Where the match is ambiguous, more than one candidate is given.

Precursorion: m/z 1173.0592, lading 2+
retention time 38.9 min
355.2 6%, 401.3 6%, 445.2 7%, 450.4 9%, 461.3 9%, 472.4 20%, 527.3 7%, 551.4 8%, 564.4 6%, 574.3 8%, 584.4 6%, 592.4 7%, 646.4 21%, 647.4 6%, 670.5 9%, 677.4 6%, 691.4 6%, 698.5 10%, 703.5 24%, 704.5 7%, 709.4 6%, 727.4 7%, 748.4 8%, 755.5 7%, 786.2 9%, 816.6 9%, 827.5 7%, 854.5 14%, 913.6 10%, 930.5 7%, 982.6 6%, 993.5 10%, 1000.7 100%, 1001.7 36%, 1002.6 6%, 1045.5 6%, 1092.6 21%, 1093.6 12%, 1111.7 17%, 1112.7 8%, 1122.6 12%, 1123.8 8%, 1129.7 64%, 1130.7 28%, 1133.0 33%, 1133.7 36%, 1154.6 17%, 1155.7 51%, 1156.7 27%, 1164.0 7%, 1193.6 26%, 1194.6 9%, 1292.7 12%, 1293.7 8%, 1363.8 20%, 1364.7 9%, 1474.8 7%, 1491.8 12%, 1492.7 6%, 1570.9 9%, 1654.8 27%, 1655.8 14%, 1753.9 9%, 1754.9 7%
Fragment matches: [(461.3, "y4 or b4-H2O"), (564.4, "a5"), (574.3, "b5-H2O"), (592.4, "b5"), (677.4, "y6"), (691.4, "b6"), (748.4, "y7"), (854.5, "b7"), (982.6, "b8"), (993.5, "y9"), (1122.6, "y10"), (1164.0, "prec-H2O(2+)"), (1193.6, "y11"), (1194.6, "y11 iso1"), (1292.7, "y12"), (1293.7, "y12 iso1"), (1363.8, "y13"), (1364.7, "y13 iso1"), (1474.8, "y14-NH3"), (1491.8, "y14"), (1492.7, "y14 iso1"), (1654.8, "y15"), (1655.8, "y15 iso1"), (1753.9, "y16"), (1754.9, "y16 iso1")]
Assignment: YVESLVYQAVAENMASEQSAR, probability 99%
Formula: C100H157N27O36S
Bond coverage: 10 of 20
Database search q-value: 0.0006

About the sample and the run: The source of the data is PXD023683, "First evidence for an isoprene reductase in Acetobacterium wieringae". Experimental condition: organism: enrichment culture (Acetobacterium wieringae and Comamonas sp.); material: cells; medium: H2/bicarbonate minimal medium; treatment: no isoprene; time: 10 days. Digest: trypsin. Spectra were acquired by HCD fragmentation; the instrument was Orbitrap Fusion Lumos. Fragments were measured at unit resolution, so match them within 0.5 m/z.